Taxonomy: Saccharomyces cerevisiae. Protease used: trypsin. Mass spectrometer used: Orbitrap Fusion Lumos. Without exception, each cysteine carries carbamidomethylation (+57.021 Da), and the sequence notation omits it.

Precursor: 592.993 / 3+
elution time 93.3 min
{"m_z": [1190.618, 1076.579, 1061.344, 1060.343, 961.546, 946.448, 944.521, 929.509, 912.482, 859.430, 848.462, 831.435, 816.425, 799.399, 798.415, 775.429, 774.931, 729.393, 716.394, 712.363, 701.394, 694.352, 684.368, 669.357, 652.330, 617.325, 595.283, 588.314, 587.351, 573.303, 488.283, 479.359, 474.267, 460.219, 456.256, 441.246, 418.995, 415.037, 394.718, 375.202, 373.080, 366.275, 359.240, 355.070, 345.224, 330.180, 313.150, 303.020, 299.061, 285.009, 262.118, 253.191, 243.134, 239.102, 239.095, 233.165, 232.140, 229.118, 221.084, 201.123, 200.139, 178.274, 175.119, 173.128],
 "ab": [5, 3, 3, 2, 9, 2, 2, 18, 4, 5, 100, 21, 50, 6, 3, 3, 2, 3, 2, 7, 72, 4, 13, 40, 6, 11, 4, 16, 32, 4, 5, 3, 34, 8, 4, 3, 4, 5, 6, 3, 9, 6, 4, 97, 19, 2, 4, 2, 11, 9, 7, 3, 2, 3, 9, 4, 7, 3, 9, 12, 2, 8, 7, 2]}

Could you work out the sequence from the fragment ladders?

The precursor at m/z 592.993 with charge 3+ has a neutral mass of 1775.957 Da.

y series, read from the C-terminus, beginning at water plus a proton (19.018):
y1 175.119: +156.101 = R
y2 232.140: +57.021 = G
y3 345.224: +113.084 = L/I
y4 474.267: +129.043 = E
y5 587.351: +113.084 = L/I
y6 701.394: +114.043 = N
y7 848.462: +147.068 = F
y8 961.546: +113.084 = L/I
Delta (MH+ - last y): 815.42 = a stretch that the mass alone does not identify

For the b series, read from the N-terminus and start from a proton (1.007):
b2 229.118: +228.111 = a gap consistent with D + L/I, or E + V, or M + P
b 669.357: +440.239 = a stretch that the mass alone does not identify
b 816.425: +147.068 = F
b 929.509: +113.084 = L/I
b 1076.579: +147.070 = F
b 1190.618: +114.039 = N

These singly charged ions give only part of the sequence: {228.111}{440.239}FLFNLELGR. L = Leu or Ile.

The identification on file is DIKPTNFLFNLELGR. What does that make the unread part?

- DI: calculated 228.111, observed 228.111
- KPTN: calculated 440.238, observed 440.239
The peptide's calculated mass is 1775.957 Da.

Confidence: 99%
Matched peaks:
- y1, 175.119
- a2, 201.123
- b2, 229.118
- y2, 232.140
- int(LE), 243.134
- int(NF), 262.118
- int(PTN), 313.150
- y3, 345.224
- int(NFL), 375.202
- int(KPTN), 441.246
- y4-H2O, 456.256
- int(PTNF), 460.219
- y4, 474.267
- int(LFNL), 488.283
- int(PTNFL), 573.303
- y5, 587.351
- b6-NH3, 652.330
- b6, 669.357
- y6-NH3, 684.368
- y6, 701.394
- y13(2+), 774.931
- y13(2+) iso1, 775.429
- b7-H2O, 798.415
- b7-NH3, 799.399
- b7, 816.425
- y7-NH3, 831.435
- y7, 848.462
- b8-NH3, 912.482
- b8, 929.509
- y8-NH3, 944.521
- y8, 961.546
- b9, 1076.579
- b10, 1190.618